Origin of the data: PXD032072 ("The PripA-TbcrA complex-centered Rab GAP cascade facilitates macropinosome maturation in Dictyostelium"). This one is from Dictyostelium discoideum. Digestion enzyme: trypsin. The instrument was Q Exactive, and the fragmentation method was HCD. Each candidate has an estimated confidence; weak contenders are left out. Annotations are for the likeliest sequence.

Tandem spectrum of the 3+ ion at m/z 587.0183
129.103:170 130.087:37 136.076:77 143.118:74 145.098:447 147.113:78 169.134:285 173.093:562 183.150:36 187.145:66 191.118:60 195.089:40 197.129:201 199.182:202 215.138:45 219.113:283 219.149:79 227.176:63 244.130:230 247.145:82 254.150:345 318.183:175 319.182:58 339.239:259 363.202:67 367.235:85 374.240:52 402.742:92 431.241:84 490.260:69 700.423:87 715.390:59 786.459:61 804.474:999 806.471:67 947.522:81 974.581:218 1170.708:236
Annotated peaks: 804.47 = y(7), 173.09 = b(2), 145.10 = a(2), 254.15 = int PVG, 169.13 = int VP-CO, 219.11 = int AF, 1170.71 = y(11), 244.13 = b(3), 974.58 = y(9), 197.13 = int VP, 318.18 = int AFV, 129.10 = y(1)-H2O, 402.74 = y(7)^2+, 367.24 = int PVGL, 431.24 = int PPHV, 247.15 = int FV, 219.15 = int FV-CO, 147.11 = y(1), 191.12 = int AF-CO, 374.24 = y(3), 130.09 = y(1)-NH3
Sequence: TAAFVVPVGLPPHVVQK
Confidence: near certain
Could also be: none close
Mods: none | Theoretical neutral mass: 1758.0192 Da | Mass error: +7.9 ppm | Share of listed intensity explained: 77% | Backbone bonds with an ion: 7 of 16 | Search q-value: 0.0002 | Protein's organism: Dictyostelium discoideum